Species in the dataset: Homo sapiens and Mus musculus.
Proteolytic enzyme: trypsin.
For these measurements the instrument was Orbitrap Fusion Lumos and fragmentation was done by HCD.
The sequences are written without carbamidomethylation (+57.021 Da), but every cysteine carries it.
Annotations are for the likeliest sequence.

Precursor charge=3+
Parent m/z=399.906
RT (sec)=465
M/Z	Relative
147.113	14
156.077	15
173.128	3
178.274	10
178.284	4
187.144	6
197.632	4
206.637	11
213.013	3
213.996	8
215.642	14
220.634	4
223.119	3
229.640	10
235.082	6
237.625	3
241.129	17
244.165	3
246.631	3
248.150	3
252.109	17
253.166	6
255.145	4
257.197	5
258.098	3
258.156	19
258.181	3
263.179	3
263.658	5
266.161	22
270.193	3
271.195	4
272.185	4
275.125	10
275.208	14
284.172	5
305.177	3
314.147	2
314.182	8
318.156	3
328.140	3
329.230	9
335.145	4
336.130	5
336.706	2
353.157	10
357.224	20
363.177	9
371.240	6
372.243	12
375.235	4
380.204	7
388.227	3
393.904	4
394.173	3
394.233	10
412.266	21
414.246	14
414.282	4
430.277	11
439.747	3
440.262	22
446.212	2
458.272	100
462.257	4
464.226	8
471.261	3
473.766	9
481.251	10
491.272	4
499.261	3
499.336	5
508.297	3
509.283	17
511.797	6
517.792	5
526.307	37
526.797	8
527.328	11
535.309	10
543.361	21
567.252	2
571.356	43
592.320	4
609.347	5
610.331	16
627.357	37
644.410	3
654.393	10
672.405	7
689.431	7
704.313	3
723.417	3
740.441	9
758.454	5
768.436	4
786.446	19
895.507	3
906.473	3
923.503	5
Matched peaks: y1 = 147.11 | y2 = 275.21 | y3 = 412.27 | y3++ = 206.64 | y4 = 526.31 | y4++ = 263.66 | y5 = 627.36 | y5++ = 314.18 | y6 = 740.44 | b2 = 258.16 | b3 = 357.22 | b4 = 458.27 | b4++ = 229.64 | b5 = 571.36 | b6 = 672.41 | b6++ = 336.71 | b7 = 786.45 | b8 = 923.50 | b8++ = 462.26 | y2-H2O = 257.20 | y2-NH3 = 258.18 | y4-H2O = 508.30 | y4-NH3 = 509.28 | y4-NH3++ = 255.15 | y5-H2O = 609.35 | y5-NH3 = 610.33 | y5-H2O++ = 305.18 | y6-NH3 = 723.42 | b2-NH3 = 241.13 | b4-H2O = 440.26 | b4-H2O++ = 220.63 | b6-H2O = 654.39 | b7-H2O = 768.44 | b8-NH3 = 906.47 | b9-NH3++ = 517.79 | a3 = 329.23 | a4 = 430.28 | a5 = 543.36 | a6 = 644.41 | a7 = 758.45 | a8 = 895.51 | precursor-H2O+++ = 393.90 | precursor-NH3+++ = 394.23 | internal NH = 252.11 | internal HK = 266.16 | internal TNH-H2O = 335.15 | internal TNH = 353.16 | internal NHK = 380.20 | internal TNHK = 481.25
Leading candidate: TRVTLTNHKK (99%)
Modifications: none
Matched intensity: 69%
Backbone bonds with an ion: 8 of 9
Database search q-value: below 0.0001
Neutral mass: 1196.696 Da
Residues the ladder does not order: T1-R2